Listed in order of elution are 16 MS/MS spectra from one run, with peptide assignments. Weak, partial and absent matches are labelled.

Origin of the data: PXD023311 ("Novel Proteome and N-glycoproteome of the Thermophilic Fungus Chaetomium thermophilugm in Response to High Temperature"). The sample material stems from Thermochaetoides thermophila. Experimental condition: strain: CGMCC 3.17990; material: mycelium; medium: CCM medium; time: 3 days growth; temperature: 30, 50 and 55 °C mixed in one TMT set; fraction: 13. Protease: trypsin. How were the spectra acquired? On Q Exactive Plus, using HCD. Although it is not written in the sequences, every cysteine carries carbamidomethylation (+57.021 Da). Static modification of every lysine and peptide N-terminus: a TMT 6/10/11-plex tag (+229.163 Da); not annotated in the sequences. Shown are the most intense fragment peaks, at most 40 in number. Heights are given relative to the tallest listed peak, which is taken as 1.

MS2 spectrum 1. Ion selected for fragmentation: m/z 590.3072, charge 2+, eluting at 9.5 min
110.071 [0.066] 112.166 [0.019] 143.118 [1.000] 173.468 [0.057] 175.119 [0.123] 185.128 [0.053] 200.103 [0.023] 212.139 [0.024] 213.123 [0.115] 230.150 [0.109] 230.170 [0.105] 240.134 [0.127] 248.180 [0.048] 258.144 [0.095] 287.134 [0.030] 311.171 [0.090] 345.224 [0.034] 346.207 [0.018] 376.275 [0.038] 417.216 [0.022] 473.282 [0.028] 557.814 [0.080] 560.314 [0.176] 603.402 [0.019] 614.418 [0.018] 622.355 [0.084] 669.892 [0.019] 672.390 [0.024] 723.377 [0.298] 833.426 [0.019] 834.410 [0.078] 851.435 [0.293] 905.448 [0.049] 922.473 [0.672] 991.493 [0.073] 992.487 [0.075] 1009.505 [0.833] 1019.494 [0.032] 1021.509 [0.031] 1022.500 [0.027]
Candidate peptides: unidentified
Neutral mass: 1178.600 Da

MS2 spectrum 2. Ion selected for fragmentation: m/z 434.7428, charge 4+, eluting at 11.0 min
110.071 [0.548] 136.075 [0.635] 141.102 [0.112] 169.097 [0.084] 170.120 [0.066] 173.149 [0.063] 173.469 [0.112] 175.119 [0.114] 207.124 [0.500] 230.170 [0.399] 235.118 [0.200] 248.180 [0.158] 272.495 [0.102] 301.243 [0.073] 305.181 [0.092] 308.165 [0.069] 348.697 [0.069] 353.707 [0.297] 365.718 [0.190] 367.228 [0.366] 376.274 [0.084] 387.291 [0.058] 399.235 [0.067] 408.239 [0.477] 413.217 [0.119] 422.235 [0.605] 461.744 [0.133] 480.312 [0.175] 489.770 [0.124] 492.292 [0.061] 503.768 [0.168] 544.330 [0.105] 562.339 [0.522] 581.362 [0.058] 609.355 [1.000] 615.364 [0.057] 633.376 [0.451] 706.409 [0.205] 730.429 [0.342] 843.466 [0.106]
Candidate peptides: no reliable match
Neutral mass: 1734.942 Da

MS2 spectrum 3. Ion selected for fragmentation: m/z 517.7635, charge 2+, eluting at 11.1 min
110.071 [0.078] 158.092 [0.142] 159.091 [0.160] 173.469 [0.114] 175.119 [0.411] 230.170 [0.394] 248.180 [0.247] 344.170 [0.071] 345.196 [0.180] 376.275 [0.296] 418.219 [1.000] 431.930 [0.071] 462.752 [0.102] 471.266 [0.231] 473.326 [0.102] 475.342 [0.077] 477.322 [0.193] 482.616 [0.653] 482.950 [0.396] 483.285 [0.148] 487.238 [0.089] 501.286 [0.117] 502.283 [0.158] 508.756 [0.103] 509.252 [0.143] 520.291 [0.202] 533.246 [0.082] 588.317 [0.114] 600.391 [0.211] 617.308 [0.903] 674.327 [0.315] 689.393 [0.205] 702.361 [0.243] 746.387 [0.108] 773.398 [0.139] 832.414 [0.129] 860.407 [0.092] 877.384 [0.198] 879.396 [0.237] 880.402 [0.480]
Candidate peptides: unassigned
Neutral mass: 1033.512 Da

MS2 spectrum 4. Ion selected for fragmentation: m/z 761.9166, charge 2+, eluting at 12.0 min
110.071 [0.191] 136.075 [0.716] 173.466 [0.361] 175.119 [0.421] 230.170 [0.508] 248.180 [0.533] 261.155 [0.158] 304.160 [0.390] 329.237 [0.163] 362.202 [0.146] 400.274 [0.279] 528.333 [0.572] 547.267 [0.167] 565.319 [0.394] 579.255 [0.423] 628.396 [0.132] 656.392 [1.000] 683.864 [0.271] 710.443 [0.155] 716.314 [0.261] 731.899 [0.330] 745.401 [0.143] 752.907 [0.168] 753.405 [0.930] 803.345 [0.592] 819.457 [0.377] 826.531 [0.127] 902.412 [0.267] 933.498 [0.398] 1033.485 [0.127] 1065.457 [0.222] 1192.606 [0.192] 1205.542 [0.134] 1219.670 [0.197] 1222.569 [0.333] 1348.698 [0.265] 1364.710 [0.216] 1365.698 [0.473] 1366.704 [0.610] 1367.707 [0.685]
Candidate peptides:
1. TWSKEEER, 90%
Mods: only the fixed ones
Calculated monoisotopic mass: 1521.8193 Da
Protein: Spermidine synthase-like protein (CTHT_0062570, G0SE62)
Neutral mass: 1521.819 Da
Order not shown by the fragments: W2-E6
Assignments: 175.119 y1 | 230.170 intact tag | 304.160 y2 | 752.907 parent-H2O++ | 753.405 parent-NH3++ | 1192.606 y7 | 1219.670 b6 | 1348.698 b7

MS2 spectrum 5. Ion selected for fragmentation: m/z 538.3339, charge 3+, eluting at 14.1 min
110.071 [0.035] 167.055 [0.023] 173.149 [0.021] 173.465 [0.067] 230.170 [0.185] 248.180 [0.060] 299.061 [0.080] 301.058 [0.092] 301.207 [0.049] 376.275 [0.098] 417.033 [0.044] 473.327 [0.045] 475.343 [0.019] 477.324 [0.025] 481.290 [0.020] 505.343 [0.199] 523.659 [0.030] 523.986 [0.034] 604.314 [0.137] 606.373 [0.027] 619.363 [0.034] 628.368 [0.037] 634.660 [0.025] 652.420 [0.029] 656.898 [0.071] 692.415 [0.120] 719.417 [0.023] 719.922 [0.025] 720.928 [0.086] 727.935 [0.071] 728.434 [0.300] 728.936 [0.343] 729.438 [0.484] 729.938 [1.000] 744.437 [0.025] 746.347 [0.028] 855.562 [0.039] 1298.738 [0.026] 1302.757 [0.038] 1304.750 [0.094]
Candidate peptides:
1. ATSDKLYK, 85%
Mods: only the fixed ones
Calculated monoisotopic mass: 1611.9804 Da
Protein: 40S ribosomal protein S25 (CTHT_0015340, G0S1Y9)
Neutral mass: 1611.980 Da
Order not shown by the fragments: S3-D4, L6-Y7
Assignments: 230.170 intact tag | 301.207 b1 | 376.275 y1 | 481.290 b5++ | 505.343 y4++ | 604.314 b4 | 606.373 y6++ | 619.363 b7++ | 652.420 y3 | 656.898 y7++

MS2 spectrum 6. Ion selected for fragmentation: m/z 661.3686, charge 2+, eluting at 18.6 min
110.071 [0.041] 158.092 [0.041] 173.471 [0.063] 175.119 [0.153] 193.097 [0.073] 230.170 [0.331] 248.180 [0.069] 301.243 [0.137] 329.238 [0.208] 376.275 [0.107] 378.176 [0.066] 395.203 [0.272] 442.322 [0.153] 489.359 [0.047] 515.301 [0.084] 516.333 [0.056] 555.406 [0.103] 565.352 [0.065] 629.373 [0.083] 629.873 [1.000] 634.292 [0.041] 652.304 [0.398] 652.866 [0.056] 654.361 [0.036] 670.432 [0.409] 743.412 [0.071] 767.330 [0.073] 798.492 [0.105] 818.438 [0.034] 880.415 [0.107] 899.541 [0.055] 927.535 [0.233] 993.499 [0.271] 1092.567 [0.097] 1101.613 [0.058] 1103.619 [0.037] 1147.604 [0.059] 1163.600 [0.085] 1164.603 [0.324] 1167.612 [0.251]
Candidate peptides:
1. VLVESNFER, 65%
Neutral mass: 1320.723 Da
Assignments: 158.092 y1-NH3 | 175.119 y1 | 230.170 intact tag | 301.243 a1 | 329.238 b1 | 442.322 b2 | 634.292 y5-H2O | 652.304 y5 | 670.432 b4 | 880.415 y7 | 993.499 y8

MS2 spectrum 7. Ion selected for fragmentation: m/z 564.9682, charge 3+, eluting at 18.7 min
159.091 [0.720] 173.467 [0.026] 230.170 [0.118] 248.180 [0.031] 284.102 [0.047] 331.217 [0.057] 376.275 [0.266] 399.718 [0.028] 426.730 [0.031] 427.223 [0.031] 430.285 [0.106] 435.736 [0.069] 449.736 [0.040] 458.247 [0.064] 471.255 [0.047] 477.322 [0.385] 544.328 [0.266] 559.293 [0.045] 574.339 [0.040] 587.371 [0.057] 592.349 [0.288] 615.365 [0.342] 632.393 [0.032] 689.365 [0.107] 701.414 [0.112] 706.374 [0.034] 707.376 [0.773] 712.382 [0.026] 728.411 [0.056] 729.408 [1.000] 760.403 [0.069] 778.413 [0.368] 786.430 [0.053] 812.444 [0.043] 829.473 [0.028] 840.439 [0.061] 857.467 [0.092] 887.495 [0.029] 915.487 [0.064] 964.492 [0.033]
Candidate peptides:
1. TVNANWADDTK, 99%
Mods: only the fixed ones
Calculated monoisotopic mass: 1691.8884 Da
Protein: Metalloprotease MEP1-like protein (CTHT_0064060, G0SEK4)
Neutral mass: 1691.883 Da
Order not shown by the fragments: none
Assignments: 159.091 W immonium | 230.170 intact tag | 331.217 b1 | 376.275 y1 | 430.285 b2 | 477.322 y2 | 544.328 b3 | 559.293 parent-NH3+++ | 574.339 y3-H2O | 587.371 a4 | 592.349 y3 | 615.365 b4 | 689.365 y4-H2O | 701.414 a5 | 707.376 y4 | 712.382 b5-NH3 | 729.408 b5 | 760.403 y5-H2O | 778.413 y5 | 887.495 a6 | 915.487 b6 | 964.492 y6

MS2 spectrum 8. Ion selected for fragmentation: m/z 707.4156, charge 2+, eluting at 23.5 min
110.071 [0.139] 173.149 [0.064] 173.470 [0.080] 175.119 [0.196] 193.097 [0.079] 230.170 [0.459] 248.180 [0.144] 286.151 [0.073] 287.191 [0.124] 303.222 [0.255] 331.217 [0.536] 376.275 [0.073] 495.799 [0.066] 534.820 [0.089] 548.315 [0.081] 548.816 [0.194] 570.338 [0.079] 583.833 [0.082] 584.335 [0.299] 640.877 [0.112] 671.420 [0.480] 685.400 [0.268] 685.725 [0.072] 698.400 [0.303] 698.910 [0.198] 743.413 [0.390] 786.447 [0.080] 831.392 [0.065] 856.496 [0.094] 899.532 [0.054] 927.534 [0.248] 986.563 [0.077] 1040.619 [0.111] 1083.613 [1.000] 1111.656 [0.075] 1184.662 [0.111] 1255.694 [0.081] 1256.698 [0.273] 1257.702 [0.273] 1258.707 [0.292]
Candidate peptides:
1. TPSLDLALAQR, 99%
Mods: only the fixed ones
Calculated monoisotopic mass: 1412.8190 Da
Protein: Small ribosomal subunit protein mS29 (CTHT_0057250, G0SCH5)
Neutral mass: 1412.817 Da
Order not shown by the fragments: none
Assignments: 175.119 y1 | 230.170 intact tag | 286.151 y2-NH3 | 303.222 a1 | 331.217 b1 | 671.420 y6 | 698.910 parent-NH3++ | 743.413 b5 | 786.447 y7 | 856.496 b6 | 899.532 y8 | 927.534 b7 | 986.563 y9 | 1040.619 b8 | 1083.613 y10 | 1111.656 b9

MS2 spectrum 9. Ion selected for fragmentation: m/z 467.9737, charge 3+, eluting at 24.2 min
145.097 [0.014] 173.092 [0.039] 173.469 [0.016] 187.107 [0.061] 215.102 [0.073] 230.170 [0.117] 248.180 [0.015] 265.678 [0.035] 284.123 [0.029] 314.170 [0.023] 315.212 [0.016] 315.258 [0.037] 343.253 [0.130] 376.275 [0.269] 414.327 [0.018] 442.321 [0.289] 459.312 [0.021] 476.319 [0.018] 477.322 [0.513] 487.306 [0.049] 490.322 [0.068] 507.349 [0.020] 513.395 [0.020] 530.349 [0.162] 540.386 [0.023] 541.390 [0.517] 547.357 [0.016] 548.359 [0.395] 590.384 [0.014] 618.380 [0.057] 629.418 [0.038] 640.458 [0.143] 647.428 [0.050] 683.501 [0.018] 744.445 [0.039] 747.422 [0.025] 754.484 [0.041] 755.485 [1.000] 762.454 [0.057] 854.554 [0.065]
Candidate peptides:
1. IVVVDVATK, 99%
Mods: only the fixed ones
Calculated monoisotopic mass: 1400.9008 Da
Protein: Probable dipeptidyl-aminopeptidase B (CTHT_0021920, G0S3Y9)
Neutral mass: 1400.899 Da
Order not shown by the fragments: none
Assignments: 145.097 internal AT-CO | 173.092 internal AT | 187.107 internal VD-CO | 215.102 internal VD | 230.170 intact tag | 265.678 y3-H2O++ | 314.170 internal VVD | 315.212 y4-H2O++ | 315.258 a1 | 343.253 b1 | 376.275 y1 | 414.327 a2 | 442.321 b2 | 459.312 y2-H2O | 477.322 y2 | 513.395 a3 | 530.349 y3-H2O | 541.390 b3 | 548.359 y3 | 629.418 y4-H2O | 640.458 b4 | 647.428 y4 | 744.445 y5-H2O | 755.485 b5 | 762.454 y5 | 854.554 b6

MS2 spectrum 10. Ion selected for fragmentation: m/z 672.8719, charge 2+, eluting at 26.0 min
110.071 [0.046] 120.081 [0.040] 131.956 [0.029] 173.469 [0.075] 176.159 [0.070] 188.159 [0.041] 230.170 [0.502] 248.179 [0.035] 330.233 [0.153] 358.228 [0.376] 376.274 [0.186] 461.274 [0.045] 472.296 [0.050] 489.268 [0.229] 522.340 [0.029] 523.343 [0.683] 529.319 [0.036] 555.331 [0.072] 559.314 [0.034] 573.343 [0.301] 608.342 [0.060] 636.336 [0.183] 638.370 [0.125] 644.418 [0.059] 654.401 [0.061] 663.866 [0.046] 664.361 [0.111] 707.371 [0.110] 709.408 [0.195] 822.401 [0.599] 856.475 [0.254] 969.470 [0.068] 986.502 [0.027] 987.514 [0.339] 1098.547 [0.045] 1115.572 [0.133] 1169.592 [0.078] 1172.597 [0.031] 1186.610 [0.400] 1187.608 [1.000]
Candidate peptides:
1. QMFADFK, 99%
Mods: only the fixed ones
Calculated monoisotopic mass: 1343.7313 Da
Protein: Putative heat shock protein (CTHT_0055270, G0SBY8)
Neutral mass: 1343.729 Da
Order not shown by the fragments: none
Assignments: 120.081 F immonium | 230.170 intact tag | 330.233 a1 | 358.228 b1 | 376.274 y1 | 461.274 a2 | 489.268 b2 | 523.343 y2 | 608.342 a3 | 636.336 b3 | 638.370 y3 | 663.866 parent-H2O++ | 664.361 parent-NH3++ | 707.371 b4 | 709.408 y4 | 822.401 b5 | 856.475 y5 | 969.470 b6 | 987.514 y6

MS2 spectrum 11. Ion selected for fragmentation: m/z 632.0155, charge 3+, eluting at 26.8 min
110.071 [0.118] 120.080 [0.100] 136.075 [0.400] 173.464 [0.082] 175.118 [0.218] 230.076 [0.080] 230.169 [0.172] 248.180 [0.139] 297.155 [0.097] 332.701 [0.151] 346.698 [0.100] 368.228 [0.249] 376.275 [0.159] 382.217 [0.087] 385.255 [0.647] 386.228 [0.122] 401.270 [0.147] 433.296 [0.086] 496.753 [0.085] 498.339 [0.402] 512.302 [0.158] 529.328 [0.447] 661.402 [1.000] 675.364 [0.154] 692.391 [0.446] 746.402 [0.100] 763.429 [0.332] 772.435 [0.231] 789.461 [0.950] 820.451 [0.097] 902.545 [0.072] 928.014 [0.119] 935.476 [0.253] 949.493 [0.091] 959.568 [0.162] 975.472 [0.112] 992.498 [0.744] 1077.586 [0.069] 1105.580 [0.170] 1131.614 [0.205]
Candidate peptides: no confident match
Neutral mass: 1893.025 Da

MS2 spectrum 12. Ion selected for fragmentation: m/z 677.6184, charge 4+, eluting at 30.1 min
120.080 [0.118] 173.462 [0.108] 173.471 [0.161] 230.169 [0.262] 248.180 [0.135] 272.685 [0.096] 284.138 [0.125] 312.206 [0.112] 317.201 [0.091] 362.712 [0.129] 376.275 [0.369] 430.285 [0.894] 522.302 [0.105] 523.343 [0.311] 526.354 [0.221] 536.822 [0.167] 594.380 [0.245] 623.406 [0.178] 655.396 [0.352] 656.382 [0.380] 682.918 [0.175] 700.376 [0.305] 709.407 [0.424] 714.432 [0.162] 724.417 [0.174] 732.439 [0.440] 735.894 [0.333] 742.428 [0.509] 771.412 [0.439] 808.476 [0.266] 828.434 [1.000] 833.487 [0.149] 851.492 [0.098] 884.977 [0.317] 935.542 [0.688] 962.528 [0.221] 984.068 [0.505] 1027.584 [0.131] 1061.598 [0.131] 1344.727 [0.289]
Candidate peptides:
1. EKLNEPDDAANLMVDAFK, 99%
Mods: only the fixed ones
Calculated monoisotopic mass: 2706.4507 Da
Protein: Vesicular-fusion protein sec17-like protein (CTHT_0008760, G0S051)
Neutral mass: 2706.444 Da
Order not shown by the fragments: E1-E5, P6-D8
Assignments: 120.080 F immonium | 230.169 intact tag | 376.275 y1 | 523.343 y2 | 536.822 b5++ | 594.380 y3 | 700.376 b8++ | 709.407 y4 | 714.432 internal KLNE | 735.894 b9++ | 771.412 b10++ | 808.476 y5 | 828.434 b11++ | 884.977 b12++

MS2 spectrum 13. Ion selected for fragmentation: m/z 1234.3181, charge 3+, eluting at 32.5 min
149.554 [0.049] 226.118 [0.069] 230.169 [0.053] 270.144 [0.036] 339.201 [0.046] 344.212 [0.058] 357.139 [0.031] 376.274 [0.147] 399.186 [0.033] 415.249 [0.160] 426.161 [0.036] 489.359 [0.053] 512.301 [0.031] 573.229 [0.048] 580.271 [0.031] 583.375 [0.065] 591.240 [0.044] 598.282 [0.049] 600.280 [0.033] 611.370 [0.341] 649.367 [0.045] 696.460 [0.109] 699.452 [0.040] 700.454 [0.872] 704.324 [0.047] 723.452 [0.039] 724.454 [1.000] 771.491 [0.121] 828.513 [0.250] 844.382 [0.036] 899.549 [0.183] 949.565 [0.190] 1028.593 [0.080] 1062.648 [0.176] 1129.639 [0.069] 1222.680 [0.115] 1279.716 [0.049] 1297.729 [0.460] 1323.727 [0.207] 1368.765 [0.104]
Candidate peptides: no confident match
Neutral mass: 3699.932 Da
Some peaks fit a peptide that may have been co-isolated: NAPVLPQICTPSDGSFIGTFAPATEAGAPNIK [z=3] - 376.274 y1 | 415.249 b2 | 489.359 y2 | 512.301 b3 | 611.370 b4 | 700.454 y4 | 724.454 b5 | 771.491 y5 | 828.513 y6 | 899.549 y7 | 949.565 b7 | 1028.593 y8 | 1062.648 b8 | 1129.639 y9 | 1222.680 b9 | 1297.729 y11 | 1323.727 b10 | 1368.765 y12

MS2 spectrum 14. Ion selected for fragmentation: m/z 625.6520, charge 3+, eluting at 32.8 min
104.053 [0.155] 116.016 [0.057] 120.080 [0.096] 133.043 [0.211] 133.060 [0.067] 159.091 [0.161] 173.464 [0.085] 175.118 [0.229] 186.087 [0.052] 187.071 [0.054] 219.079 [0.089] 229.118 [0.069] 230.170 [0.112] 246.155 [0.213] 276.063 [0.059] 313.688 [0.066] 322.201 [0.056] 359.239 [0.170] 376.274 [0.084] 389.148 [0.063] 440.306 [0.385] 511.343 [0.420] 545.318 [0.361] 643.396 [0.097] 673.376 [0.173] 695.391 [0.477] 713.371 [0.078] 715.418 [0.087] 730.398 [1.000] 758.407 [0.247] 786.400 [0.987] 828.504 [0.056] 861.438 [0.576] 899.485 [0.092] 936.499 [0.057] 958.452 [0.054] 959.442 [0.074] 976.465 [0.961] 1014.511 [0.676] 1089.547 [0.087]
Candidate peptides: no reliable match
Neutral mass: 1873.934 Da

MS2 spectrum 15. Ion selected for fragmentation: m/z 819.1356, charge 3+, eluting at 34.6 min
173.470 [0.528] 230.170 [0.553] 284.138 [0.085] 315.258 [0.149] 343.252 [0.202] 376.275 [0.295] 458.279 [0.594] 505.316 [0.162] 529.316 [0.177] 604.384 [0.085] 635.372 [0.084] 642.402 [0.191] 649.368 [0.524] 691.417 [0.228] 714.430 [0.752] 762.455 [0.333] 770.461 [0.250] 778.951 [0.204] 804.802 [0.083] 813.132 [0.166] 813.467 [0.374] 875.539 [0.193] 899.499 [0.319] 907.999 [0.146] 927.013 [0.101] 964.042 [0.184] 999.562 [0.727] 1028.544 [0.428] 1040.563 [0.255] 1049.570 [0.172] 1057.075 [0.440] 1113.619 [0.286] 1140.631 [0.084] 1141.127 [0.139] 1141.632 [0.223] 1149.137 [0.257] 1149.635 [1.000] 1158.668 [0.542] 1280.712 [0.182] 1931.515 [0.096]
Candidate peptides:
1. LDALQEELRPWLASVEK, 99%
Mods: only the fixed ones
Calculated monoisotopic mass: 2454.3888 Da
Protein: methionine--tRNA ligase (CTHT_0026690, G0S6M0)
Neutral mass: 2454.385 Da
Order not shown by the fragments: P10-W11
Assignments: 230.170 intact tag | 284.138 internal PW | 315.258 a1 | 343.252 b1 | 376.275 y1 | 458.279 b2 | 505.316 y2 | 529.316 b3 | 604.384 y3 | 642.402 b4 | 649.368 b9++ | 691.417 y4 | 714.430 y10++ | 762.455 y5 | 770.461 b5 | 778.951 y11++ | 813.132 parent-H2O+++ | 813.467 parent-NH3+++ | 875.539 y6 | 899.499 b6 | 964.042 y14++ | 999.562 y15++ | 1028.544 b7 | 1040.563 b16++ | 1057.075 y16++ | 1141.632 b8 | 1158.668 y8 | 1280.712 b9-NH3

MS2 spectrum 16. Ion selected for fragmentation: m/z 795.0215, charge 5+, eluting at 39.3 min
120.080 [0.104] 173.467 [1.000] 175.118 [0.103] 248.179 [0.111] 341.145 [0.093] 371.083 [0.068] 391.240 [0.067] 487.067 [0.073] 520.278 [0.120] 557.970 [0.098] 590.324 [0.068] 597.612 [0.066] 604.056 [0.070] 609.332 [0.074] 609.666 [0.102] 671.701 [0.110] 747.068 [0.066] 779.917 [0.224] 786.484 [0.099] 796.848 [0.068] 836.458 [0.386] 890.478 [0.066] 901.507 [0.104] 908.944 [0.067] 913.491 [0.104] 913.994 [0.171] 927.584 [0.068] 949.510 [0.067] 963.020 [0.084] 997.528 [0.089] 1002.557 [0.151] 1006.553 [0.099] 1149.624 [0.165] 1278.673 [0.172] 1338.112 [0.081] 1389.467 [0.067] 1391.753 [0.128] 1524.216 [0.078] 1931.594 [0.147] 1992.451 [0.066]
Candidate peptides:
1. DKEYHLQGELPGVSPENVEIEFTDAQTIVVR, 90%
Mods: only the fixed ones
Calculated monoisotopic mass: 3970.0730 Da
Protein: Putative heat shock protein (CTHT_0042100, G0SAF6)
Neutral mass: 3970.071 Da
Order not shown by the fragments: D1-E9, P15-E19, A25-V30
Assignments: 120.080 F immonium | 175.118 y1 | 341.145 internal PEN | 520.278 b9+++ | 557.970 b10+++ | 590.324 b11+++ | 609.332 b12+++ | 609.666 b12+++ isotope | 779.917 b9++ | 786.484 y7 | 836.458 b10++ | 901.507 y8 | 913.491 b12++ | 913.994 b12++ isotope | 963.020 b13++ | 997.528 b14-H2O++ | 1002.557 y9 | 1006.553 b14++ | 1149.624 y10 | 1278.673 y11 | 1391.753 y12